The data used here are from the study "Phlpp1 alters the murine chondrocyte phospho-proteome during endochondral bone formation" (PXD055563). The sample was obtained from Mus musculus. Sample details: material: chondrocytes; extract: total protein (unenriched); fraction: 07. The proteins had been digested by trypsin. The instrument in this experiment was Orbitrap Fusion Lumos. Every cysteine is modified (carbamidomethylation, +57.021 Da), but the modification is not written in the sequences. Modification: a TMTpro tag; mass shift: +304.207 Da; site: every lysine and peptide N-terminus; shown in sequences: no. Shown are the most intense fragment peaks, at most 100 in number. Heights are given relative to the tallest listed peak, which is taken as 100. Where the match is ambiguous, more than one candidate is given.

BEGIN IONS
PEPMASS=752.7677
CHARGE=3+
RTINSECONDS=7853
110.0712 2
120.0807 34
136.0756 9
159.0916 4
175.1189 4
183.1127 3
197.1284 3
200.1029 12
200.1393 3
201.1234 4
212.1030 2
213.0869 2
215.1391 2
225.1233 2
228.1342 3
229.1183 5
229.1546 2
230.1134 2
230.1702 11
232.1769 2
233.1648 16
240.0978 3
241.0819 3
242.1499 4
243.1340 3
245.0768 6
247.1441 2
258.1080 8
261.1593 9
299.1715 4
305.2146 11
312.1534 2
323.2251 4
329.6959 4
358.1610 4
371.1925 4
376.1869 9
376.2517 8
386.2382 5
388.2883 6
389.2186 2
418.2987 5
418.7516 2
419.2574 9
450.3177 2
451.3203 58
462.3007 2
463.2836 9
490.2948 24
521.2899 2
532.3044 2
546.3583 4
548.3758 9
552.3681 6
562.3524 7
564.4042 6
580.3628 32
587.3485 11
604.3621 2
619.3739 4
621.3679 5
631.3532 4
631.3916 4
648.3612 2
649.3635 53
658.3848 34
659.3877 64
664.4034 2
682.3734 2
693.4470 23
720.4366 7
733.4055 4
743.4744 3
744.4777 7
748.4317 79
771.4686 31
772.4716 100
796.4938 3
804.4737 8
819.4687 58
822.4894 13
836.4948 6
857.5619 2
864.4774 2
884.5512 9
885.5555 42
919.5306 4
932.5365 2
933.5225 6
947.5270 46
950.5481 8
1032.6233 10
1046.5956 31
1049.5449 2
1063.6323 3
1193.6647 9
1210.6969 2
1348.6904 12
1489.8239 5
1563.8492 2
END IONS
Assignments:
mz,ion
120.0807,immonium F
159.0916,immonium W
200.1029,internal AQ
200.1393,internal QV-CO
215.1391,internal EL-CO
225.1233,internal EL-H2O
228.1342,internal QV
230.1134,internal QE-CO
233.1648,internal FL-CO
240.0978,internal QE-H2O
242.1499,internal LQ
243.1340,internal EL
247.1441,internal VF
258.1080,internal QE
261.1593,internal FL
299.1715,internal VAQ
305.2146,intact tag
371.1925,internal LQE
376.2517,b1
389.2186,internal FLQ
451.3203,y1
463.2836,b2
562.3524,y2-H2O
580.3628,y2
621.3679,a3
631.3532,b3-H2O
649.3635,b3
693.4470,y3
720.4366,a4
748.4317,b4
804.4737,y11^2
819.4687,b5
822.4894,y4
919.5306,a6
932.5365,y5-H2O
933.5225,y5-NH3
947.5270,b6
950.5481,y5
1046.5956,b7
1063.6323,y6
1193.6647,b8
1210.6969,y7
1563.8492,b11
Candidate: ASWVAQVFLQELEK (firm, 99%)
Precursor mass error: +0.1 ppm
Matched intensity: 53%
Cleavages seen: 13 of 13
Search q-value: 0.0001
Precursor neutral mass: 2255.281 Da
Order not fixed by the main ion series: none